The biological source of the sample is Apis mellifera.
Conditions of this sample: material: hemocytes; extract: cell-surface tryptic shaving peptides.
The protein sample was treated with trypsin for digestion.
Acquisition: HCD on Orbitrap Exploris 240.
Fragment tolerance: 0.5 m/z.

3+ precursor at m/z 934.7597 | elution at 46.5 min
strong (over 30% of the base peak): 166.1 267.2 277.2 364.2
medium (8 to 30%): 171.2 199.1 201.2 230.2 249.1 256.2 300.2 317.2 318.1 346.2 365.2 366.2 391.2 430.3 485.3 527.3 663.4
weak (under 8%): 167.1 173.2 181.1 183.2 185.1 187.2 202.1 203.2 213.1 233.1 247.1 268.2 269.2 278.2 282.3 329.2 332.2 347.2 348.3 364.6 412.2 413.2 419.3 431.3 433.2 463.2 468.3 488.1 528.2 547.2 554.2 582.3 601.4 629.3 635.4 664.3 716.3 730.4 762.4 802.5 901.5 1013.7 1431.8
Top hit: LSNDMGEVSYVSLDHPIPTGYYPTM[Oxidation] (fairly confident, 90%)
Calculated monoisotopic mass: 2801.2564 Da | Error: +0.3 ppm | From protein: Hexamerin 70b (Hex70b, Q6J4Q1) | Position in protein: 274-298 | Species: Apis mellifera | Measured neutral mass: 2801.257 Da | Cleavage: one end was not made by the enzyme
Identified fragments: y1 at 166.1, a2 at 173.2, b2-H2O at 183.2, b2 at 201.2, y2-H2O at 249.1, y2 at 267.2, y3-H2O at 346.2, y3 at 364.2, b4-H2O at 412.2, b4 at 430.3, b4 isotope at 431.3, y4 at 527.3, y4 isotope at 528.2